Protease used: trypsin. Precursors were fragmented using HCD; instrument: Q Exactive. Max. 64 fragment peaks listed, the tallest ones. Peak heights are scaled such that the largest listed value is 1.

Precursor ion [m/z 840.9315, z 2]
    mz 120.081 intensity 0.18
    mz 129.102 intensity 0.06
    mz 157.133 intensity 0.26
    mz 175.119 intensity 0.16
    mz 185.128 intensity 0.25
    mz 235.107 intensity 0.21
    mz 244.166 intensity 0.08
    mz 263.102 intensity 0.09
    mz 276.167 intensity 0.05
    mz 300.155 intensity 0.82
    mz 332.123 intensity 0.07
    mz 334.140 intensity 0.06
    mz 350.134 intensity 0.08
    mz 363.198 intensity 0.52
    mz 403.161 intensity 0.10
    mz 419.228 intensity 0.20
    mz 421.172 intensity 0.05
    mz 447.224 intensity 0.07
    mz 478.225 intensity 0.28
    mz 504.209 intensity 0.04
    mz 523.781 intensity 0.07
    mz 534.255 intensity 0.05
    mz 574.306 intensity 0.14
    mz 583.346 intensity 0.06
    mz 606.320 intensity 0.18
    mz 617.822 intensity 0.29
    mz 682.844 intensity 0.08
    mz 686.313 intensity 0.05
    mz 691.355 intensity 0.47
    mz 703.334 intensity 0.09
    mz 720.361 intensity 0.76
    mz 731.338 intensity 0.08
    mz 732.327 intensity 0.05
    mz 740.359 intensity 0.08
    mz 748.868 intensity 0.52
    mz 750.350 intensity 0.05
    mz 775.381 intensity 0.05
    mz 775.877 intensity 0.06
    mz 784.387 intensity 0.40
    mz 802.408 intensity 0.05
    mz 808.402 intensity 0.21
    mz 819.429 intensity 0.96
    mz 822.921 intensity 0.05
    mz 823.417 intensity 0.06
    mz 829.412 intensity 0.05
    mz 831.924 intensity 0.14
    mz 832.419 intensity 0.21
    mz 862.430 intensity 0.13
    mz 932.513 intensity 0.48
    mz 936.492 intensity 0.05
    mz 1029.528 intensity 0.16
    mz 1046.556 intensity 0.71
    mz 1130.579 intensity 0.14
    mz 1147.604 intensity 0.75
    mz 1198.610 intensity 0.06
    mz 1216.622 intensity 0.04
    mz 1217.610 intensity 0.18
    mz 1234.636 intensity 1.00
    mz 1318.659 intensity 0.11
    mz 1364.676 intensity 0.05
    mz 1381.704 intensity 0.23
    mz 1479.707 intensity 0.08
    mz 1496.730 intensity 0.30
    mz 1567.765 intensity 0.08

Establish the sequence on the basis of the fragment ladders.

The precursor, m/z 840.9315 with charge state 2+, has neutral mass 1679.848 Da.

Beginning at water plus a proton (19.018), read the y ions from the C-terminus:
y1 175.119: +156.101 = R
y2 276.167: +101.048 = T
y3 363.198: +87.031 = S
y4 478.225: +115.027 = D
y5 606.320: +128.095 = K
y6 720.361: +114.041 = N
y7 819.429: +99.068 = V
y8 932.513: +113.084 = L/I
y9 1046.556: +114.043 = N
y10 1147.604: +101.048 = T
y11 1234.636: +87.032 = S
y12 1381.704: +147.068 = F
y13 1496.730: +115.026 = D
y14 1567.765: +71.035 = A
Step from the last y ion to MH+: 113.09 = L/I

b series, N-terminal residue first, counted from a proton (1.007):
b2 185.128: +184.121 = perhaps A + L/I (order unknown)
b3 300.155: +115.027 = D
b4 447.224: +147.069 = F
b5 534.255: +87.031 = S
b? 862.430: +328.175 = a gap (residues unknown)
b? 1318.659: +456.229 = a gap (residues unknown)
(MH+ - H2O) less the final b ion: 344.19 = a gap (residues unknown)

Matched to IADFSTNLVNKDSTR, 1679.848 Da calc. The ladders do not distinguish L from I.

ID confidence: firm
Assigned peaks: 175.12 (y1) | 276.17 (y2) | 363.20 (y3) | 478.23 (y4) | 606.32 (y5) | 720.36 (y6) | 819.43 (y7) | 932.51 (y8) | 1046.56 (y9) | 523.78 (y9^2) | 1147.60 (y10) | 574.31 (y10^2) | 1234.64 (y11) | 617.82 (y11^2) | 1381.70 (y12) | 691.36 (y12^2) | 1496.73 (y13) | 748.87 (y13^2) | 1567.77 (y14) | 784.39 (y14^2) | 185.13 (b2) | 300.16 (b3) | 447.22 (b4) | 534.26 (b5) | 862.43 (b8) | 1318.66 (b12) | 703.33 (y6-NH3) | 802.41 (y7-NH3) | 1029.53 (y9-NH3) | 1130.58 (y10-NH3) | 1216.62 (y11-H2O) | 1217.61 (y11-NH3) | 1364.68 (y12-NH3) | 682.84 (y12-NH3^2) | 1479.71 (y13-NH3) | 740.36 (y13-NH3^2) | 775.38 (y14-H2O^2) | 775.88 (y14-NH3^2) | 731.34 (b7-H2O) | 157.13 (a2) | 419.23 (a4) | 831.92 (precursor-H2O^2) | 832.42 (precursor-NH3^2) | 235.11 (FS internal) | 263.10 (DF internal) | 332.12 (DFS-H2O internal) | 334.14 (ADF internal) | 350.13 (DFS internal) | 421.17 (ADFS internal) | 120.08 (immonium F)